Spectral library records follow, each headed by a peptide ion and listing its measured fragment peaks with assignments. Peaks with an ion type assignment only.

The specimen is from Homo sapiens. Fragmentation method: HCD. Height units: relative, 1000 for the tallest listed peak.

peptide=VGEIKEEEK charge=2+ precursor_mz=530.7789
129.1026 [387] (a2); 130.0866 [138] (y1-NH3); 147.1132 [255] (y1); 157.0976 [283] (b2); 187.0718 [104] (GE internal);
215.1393 [40] (EI-CO internal); 242.1861 [55] (IK internal); 243.1345 [18] (EI internal); 258.1451 [295] (a3); 276.1558 [338] (y2);
286.1402 [416] (b3); 300.1544 [58] (GEI internal); 371.2313 [84] (a4); 387.1889 [131] (y3-H2O); 388.2146 [141] (y6(2+));
399.2244 [91] (b4); 405.1978 [51] (y3); 443.7304 [282] (y7-H2O(2+)); 452.7357 [111] (y7(2+)); 472.2402 [18] (y8-H2O(2+));
472.7390 [20] (y8-H2O(2+) iso1); 481.2464 [1000] (y8(2+)); 516.2328 [111] (y4-H2O); 521.7763 [96] (prec-H2O(2+)); 534.2410 [219] (y4);
638.3525 [69] (b6-H2O); 644.3248 [67] (y5-H2O); 656.3612 [80] (b6); 662.3366 [430] (y5); 757.4068 [69] (y6-H2O);
767.3903 [20] (b7-H2O); 775.4223 [390] (y6); 785.4061 [222] (b7); 886.4577 [49] (y7-H2O); 904.4630 [168] (y7);
914.4534 [161] (b8); 943.4726 [90] (y8-H2O); 961.4852 [501] (y8)
Reliability: 99%

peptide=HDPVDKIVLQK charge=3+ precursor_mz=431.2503
101.0715 [114] (imm Q); 110.0717 [436] (imm H); 129.1026 [1000] (y1-H2O); 130.0865 [178] (y1-NH3); 147.1130 [281] (y1);
253.0934 [745] (b2); 257.1612 [69] (y2-H2O); 258.1450 [151] (y2-NH3); 275.1718 [124] (y2); 312.1557 [68] (DPV internal);
350.1465 [51] (b3); 364.7561 [51] (y6(2+)); 388.2559 [179] (y3); 394.2090 [104] (b7-H2O(2+)); 403.2143 [93] (b7(2+));
440.2508 [92] (PVDK internal); 449.2147 [148] (b4); 452.7473 [59] (b8(2+)); 487.3244 [352] (y4); 520.3296 [115] (y9(2+));
564.2417 [183] (b5); 600.4089 [154] (y5); 692.3375 [123] (b6)
Reliability: 99%